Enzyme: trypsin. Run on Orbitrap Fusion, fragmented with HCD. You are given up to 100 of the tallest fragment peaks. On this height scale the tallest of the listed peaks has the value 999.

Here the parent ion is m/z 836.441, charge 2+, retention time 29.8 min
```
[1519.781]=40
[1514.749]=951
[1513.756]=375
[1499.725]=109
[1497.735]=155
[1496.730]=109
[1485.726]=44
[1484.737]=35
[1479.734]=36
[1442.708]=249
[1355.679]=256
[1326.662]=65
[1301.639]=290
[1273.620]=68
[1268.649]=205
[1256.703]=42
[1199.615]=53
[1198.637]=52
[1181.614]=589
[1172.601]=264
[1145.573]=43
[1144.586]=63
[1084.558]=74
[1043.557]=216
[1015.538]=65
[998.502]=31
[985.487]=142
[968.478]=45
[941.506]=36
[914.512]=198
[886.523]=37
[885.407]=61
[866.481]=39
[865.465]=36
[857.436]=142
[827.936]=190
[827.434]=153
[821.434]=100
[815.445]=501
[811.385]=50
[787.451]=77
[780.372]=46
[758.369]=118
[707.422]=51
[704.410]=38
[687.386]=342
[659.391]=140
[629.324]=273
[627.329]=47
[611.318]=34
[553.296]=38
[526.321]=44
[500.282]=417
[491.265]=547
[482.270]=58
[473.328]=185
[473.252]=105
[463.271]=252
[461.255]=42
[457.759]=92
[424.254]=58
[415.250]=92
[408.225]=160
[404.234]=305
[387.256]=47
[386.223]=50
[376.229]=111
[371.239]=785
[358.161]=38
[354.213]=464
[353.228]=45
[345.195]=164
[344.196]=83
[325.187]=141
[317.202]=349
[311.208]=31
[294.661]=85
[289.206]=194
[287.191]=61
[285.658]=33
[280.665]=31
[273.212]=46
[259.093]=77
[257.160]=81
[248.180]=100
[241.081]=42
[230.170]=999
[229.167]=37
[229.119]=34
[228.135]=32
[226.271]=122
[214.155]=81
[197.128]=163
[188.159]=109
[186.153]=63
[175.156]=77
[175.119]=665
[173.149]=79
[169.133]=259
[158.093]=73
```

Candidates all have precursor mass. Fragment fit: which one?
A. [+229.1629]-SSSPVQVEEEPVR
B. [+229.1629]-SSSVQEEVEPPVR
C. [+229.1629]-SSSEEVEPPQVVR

A, that is, [+229.1629]-SSSPVQVEEEPVR. Matched b and y ions per candidate: 20 for A, 10 for B and 8 for C.

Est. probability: 99%
What each peak is: 230.170 = whole tag | 371.239 = y3+ | 175.119 = y1+ | 1181.614 = y10+ | 491.265 = b3+ | 815.445 = b6+ | 354.213 = y3-NH3+ | 500.282 = y4+ | 317.202 = b1+ | 687.386 = b5+ | 404.234 = b2+ | 1301.639 = b10+ | 629.324 = y5+ | 1172.601 = b9+ | 169.133 = int(PV-CO) | 1355.679 = y12+ | 463.271 = a3+ | 1043.557 = b8+ | 1268.649 = y11+ | 914.512 = b7+ | 289.206 = a1+ | 827.936 = precursor-H2O++ 13C | 197.128 = int(PV) | 827.434 = precursor-H2O++ | 857.436 = y7+ | 985.487 = y8+ | 325.187 = int(PVQ) | 659.391 = a5+ | 758.369 = y6+ | 473.252 = b3-H2O+ | 257.160 = y2-NH3+ | 259.093 = int(EE) | 787.451 = a6+ | 1084.558 = y9+ | 158.093 = y1-NH3+ | 424.254 = int(PVQV) | 482.270 = y4-H2O+ | 386.223 = b2-H2O+ | 353.228 = y3-H2O+ | 241.081 = int(EE-H2O) | 553.296 = int(PVQVE) | 358.161 = int(VEE) | 886.523 = a7+ | 611.318 = y5-H2O+ | 229.119 = int(VE) | 228.135 = int(VQ)